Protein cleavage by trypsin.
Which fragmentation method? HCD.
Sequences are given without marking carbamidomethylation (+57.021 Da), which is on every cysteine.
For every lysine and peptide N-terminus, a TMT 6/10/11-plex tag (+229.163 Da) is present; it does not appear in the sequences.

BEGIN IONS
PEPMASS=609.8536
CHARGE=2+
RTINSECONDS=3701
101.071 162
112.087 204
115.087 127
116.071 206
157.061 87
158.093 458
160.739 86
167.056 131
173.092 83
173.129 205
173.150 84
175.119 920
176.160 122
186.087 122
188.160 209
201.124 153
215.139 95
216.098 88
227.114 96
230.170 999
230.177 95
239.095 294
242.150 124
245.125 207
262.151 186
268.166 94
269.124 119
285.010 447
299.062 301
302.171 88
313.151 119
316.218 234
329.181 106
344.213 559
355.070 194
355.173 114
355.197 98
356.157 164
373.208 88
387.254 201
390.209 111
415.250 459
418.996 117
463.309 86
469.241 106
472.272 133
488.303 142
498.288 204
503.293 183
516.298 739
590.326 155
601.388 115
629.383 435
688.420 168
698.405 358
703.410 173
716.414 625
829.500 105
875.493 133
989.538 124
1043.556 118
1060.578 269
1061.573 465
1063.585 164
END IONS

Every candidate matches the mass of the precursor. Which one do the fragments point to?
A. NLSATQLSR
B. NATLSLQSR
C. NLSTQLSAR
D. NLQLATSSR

Choice B (NATLSLQSR).

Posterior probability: 99%
Marked peaks:
mz,ion
230.170,tag ion
175.119,y1
516.298,b3
716.414,b5
344.213,b1
415.250,b2
158.093,y1-NH3
629.383,b4
698.405,b5-H2O
316.218,a1
245.125,y2-NH3
173.129,int LS-CO
112.087,imm. R-NH3
498.288,b3-H2O
387.254,a2
262.151,y2
503.293,y4
703.410,y6
688.420,a5
101.071,imm. Q
590.326,y5
201.124,int LS
488.303,a3
875.493,y8
242.150,int LQ
601.388,a4
390.209,y3
329.181,int SLQ
829.500,b6
215.139,int TL
216.098,int QS
373.208,int ATLS
302.171,int TLS
173.092,int AT